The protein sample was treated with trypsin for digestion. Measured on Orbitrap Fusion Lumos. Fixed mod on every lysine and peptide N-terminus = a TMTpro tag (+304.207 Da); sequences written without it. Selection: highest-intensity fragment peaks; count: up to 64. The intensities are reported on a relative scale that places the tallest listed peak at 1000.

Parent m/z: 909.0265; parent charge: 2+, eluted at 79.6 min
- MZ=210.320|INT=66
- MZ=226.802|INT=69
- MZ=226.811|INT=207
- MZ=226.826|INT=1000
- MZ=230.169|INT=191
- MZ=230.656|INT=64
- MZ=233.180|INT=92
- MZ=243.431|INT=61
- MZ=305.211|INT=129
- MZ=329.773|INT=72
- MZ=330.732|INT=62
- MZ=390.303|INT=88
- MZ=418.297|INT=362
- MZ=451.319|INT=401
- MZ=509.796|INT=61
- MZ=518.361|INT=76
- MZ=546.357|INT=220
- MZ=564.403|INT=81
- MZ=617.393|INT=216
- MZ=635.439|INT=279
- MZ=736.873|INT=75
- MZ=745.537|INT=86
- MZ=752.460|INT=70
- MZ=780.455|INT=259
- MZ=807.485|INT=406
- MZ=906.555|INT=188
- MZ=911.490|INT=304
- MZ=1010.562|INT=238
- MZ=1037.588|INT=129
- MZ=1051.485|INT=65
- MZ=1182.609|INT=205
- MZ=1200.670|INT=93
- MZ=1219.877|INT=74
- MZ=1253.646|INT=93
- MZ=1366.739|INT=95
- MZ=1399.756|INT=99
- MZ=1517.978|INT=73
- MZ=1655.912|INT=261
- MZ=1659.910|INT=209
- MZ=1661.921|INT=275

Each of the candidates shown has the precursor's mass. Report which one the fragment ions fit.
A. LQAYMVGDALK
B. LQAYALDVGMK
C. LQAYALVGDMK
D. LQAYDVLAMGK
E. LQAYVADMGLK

LQAYMVGDALK, option A. b and y ion matches: 17 for A, 9 for B, 9 for C, 9 for D and 12 for E.

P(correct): 99%
Ion assignments: 305.211 -> whole tag | 390.303 -> a1 | 418.297 -> b1 | 451.319 -> y1 | 518.361 -> a2 | 546.357 -> b2 | 564.403 -> y2 | 617.393 -> b3 | 635.439 -> y3 | 752.460 -> a4 | 780.455 -> b4 | 807.485 -> y5 | 906.555 -> y6 | 911.490 -> b5 | 1010.562 -> b6 | 1037.588 -> y7 | 1182.609 -> b8 | 1200.670 -> y8 | 1253.646 -> b9 | 1366.739 -> b10 | 1399.756 -> y10